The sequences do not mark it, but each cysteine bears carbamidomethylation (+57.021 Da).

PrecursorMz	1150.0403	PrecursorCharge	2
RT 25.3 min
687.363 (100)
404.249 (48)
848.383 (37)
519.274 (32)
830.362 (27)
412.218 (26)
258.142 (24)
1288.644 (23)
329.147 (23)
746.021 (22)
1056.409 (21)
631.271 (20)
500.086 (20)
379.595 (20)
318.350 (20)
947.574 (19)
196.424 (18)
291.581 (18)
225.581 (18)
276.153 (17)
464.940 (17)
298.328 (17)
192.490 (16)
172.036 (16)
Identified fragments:
258.14	y2-H2O
276.15	y2
329.15	b3
404.25	y3
412.22	internal KPAN[Deamidated]
519.27	y4
687.36	y6
830.36	b7-H2O
848.38	b7
1288.64	y11
Suggested sequence: AEQEDKFYEWASKPAN[Deamidated]KEK (good)
Formula: C103H151N25O35; Calculated mass: 2298.0804 Da; Explained intensity: 58%; Cleavages seen: 7 of 18; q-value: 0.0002; Organism: Flavobacterium johnsoniae; Observed mass: 2298.066 Da

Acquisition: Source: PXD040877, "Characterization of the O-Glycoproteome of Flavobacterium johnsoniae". Taxon: Flavobacterium johnsoniae UW101. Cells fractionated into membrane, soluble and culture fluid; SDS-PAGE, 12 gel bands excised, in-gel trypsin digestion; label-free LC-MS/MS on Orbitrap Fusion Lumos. Sample conditions: strain: UW101; material: soluble fraction; extract: SDS-PAGE gel bands, trypsin digest. Digest: trypsin. The measurements were made on Orbitrap Fusion Lumos.